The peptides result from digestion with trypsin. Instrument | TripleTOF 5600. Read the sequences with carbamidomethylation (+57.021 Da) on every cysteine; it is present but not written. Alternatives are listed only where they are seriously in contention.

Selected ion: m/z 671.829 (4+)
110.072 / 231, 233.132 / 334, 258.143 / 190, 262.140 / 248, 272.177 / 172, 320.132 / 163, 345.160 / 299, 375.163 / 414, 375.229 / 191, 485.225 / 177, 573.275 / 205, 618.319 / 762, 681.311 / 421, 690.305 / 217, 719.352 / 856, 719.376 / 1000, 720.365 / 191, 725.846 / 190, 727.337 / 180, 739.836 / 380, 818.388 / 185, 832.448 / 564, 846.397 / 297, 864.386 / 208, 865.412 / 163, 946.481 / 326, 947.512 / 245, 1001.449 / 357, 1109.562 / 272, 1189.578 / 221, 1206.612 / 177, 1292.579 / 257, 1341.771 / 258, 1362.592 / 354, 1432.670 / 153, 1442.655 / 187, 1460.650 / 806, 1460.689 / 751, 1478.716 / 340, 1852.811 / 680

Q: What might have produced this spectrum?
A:
* EAHFELHHYAGSVPYNITGWLDK, probability 0.99

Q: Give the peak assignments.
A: 110.072 [immonium H] | 262.140 [y2] | 320.132 [b3-H2O] | 375.163 [internal PYN] | 375.229 [y3] | 618.319 [y5] | 681.311 [b12-H2O²⁺] | 690.305 [b12²⁺] | 719.376 [y6] | 727.337 [b6] | 739.836 [b13²⁺] | 832.448 [y7] | 846.397 [b7-H2O] | 864.386 [b7] | 946.481 [y8] | 1001.449 [b8] | 1109.562 [y9] | 1189.578 [y10-NH3] | 1206.612 [y10] | 1292.579 [b11] | 1460.689 [b13-H2O] | 1852.811 [b16]

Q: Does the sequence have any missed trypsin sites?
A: No, none.

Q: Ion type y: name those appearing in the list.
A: y2, y3, y5, y6, y7, y8, y9 and y10.

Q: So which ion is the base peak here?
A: The peak at m/z 719.376 is y6: the last 6 residues (TGWLDK), charge 1+.

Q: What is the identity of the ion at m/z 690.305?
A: The m/z 690.305 peak is b12²⁺, meaning the first 12 residues (EAHFELHHYAGS), charge 2+.